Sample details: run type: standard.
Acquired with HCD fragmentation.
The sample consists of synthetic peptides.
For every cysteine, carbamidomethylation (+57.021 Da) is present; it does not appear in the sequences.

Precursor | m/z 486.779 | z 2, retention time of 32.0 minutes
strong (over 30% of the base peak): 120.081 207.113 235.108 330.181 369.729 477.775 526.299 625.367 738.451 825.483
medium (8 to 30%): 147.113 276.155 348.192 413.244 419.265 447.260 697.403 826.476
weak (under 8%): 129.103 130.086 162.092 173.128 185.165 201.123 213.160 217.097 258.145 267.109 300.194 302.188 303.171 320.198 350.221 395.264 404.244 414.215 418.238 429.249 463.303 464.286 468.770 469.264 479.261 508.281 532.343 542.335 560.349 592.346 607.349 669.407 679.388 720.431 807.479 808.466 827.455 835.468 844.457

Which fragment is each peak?
147.113 y1 | 276.155 y2 | 526.299 y4 | 625.367 y5 | 738.451 y6 | 369.729 y6++ | 825.483 y7 | 413.244 y7++ | 235.108 b2 | 348.192 b3 | 447.260 b4 | 560.349 b5 | 697.403 b6 | 129.103 y1-H2O | 130.086 y1-NH3 | 258.145 y2-H2O | 807.479 y7-H2O | 404.244 y7-H2O++ | 217.097 b2-H2O | 330.181 b3-H2O | 429.249 b4-H2O | 542.335 b5-H2O | 679.388 b6-H2O | 207.113 a2 | 320.198 a3 | 419.265 a4 | 669.407 a6 | 477.775 precursor-H2O++ | 173.128 int SI-CO | 185.165 int IV-CO | 201.123 int SI | 213.160 int IV | 267.109 int HE | 300.194 int SIV | 350.221 int VLH | 463.303 int IVLH | 479.261 int VLHE | 120.081 Imm-F

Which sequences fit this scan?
{"FSIVLHEK": "99%"}

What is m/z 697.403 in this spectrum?
m/z 697.403: b6, the first 6 residues (FSIVLH), charge 1+.

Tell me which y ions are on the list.
y1, y2, y4, y5, y6 and y7.

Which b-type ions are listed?
b2, b3, b4, b5 and b6.